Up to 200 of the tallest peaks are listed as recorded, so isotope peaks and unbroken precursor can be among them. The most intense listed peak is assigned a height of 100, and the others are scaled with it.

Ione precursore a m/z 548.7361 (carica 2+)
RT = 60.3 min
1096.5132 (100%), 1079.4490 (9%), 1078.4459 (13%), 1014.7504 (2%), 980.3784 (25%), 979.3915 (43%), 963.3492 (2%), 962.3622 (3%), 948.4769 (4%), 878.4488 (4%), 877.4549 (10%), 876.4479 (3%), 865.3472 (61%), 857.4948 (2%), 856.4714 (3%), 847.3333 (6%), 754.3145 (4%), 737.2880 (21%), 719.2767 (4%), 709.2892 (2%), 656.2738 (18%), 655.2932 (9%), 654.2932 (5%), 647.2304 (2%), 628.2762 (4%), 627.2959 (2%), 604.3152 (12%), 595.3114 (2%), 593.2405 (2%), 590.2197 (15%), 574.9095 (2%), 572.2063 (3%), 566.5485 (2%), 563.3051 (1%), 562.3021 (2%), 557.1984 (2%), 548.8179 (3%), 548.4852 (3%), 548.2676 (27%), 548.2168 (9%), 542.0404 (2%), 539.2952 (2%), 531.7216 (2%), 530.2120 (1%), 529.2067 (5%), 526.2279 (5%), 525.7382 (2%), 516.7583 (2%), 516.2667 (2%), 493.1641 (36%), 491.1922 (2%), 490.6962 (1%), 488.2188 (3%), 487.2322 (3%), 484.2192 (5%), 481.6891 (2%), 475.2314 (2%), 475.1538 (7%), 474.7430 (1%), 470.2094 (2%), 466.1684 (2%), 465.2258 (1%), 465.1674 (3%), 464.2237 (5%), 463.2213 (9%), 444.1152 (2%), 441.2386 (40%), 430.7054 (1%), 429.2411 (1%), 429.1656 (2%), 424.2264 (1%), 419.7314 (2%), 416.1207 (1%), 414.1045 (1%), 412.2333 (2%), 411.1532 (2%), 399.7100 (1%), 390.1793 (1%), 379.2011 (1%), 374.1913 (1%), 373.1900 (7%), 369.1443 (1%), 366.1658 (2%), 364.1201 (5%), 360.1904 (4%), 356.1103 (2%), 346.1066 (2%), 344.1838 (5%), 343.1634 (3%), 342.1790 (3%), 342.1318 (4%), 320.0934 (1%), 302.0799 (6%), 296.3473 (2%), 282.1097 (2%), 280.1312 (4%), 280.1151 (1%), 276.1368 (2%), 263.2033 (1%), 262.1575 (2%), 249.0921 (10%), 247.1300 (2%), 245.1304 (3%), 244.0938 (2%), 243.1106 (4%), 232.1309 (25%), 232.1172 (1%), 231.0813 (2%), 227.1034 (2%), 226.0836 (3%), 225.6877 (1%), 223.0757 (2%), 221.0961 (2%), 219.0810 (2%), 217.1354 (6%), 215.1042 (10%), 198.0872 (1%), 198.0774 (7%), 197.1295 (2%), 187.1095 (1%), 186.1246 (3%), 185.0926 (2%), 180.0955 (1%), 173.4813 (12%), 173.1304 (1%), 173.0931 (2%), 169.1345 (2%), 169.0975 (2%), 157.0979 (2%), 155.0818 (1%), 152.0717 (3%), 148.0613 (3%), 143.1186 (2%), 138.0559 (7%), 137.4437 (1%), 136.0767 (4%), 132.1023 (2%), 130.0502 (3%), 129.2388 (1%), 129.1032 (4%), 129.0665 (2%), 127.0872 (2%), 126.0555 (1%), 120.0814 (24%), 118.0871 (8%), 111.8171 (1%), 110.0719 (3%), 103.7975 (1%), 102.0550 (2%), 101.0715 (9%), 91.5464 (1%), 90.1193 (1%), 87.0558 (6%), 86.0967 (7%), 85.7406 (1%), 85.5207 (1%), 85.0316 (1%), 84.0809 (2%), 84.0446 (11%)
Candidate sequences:
#1 M[+15.9949]TDEPFQNV - 99%
Calculated mass: 1095.4543 Da | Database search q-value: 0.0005 | Taxon: Homo sapiens
Marked peaks: 118.0871 [y(1) +V]; 232.1309 [y(2) +N]; 360.1904 [y(3) +Q]; 604.3152 [y(5) +PF]; 249.0921 [b(2) +M[+15.9949]T]; 364.1201 [b(3) +D]; 493.1641 [b(4) +E]; 590.2197 [b(5) +P]; 737.2880 [b(6) +F]; 865.3472 [b(7) +Q]; 979.3915 [b(8) +N]; 215.1042 [y(2)-NH3]; 342.1790 [y(3)-H2O]; 343.1634 [y(3)-NH3]; 185.0926 [b(2)-CH4SO]; 231.0813 [b(2)-H2O]; 346.1066 [b(3)-H2O]; 429.1656 [b(4)-CH4SO]; 475.1538 [b(4)-H2O]; 572.2063 [b(5)-H2O]; 719.2767 [b(6)-H2O]; 847.3333 [b(7)-H2O]; 962.3622 [b(8)-NH3]; 221.0961 [a(2)]; 465.1674 [a(4)]; 709.2892 [a(6)]; 342.1318 [internal DEP]; 373.1900 [internal PFQ]; 390.1793 [internal FQN]; 487.2322 [internal PFQN]; 84.0446 [E-H2O immonium]; 87.0558 [N immonium]; 101.0715 [Q immonium]; 102.0550 [E immonium]; 120.0814 [F immonium]; 374.1913 [internal PFQ M+1]; 466.1684 [a(4) M+1]

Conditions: This sample is of Homo sapiens origin. Sample conditions: run type: fraction series; strain: SK-N-MC expressing HLA-A*02:01; material: cells; health: Ewing sarcoma; treatment: untreated; extract: HLA class I peptides (bb7.2 immunoprecipitation); fraction: 9. The spectra come from peptides that were not subjected to protease digestion. Measured on Orbitrap Fusion.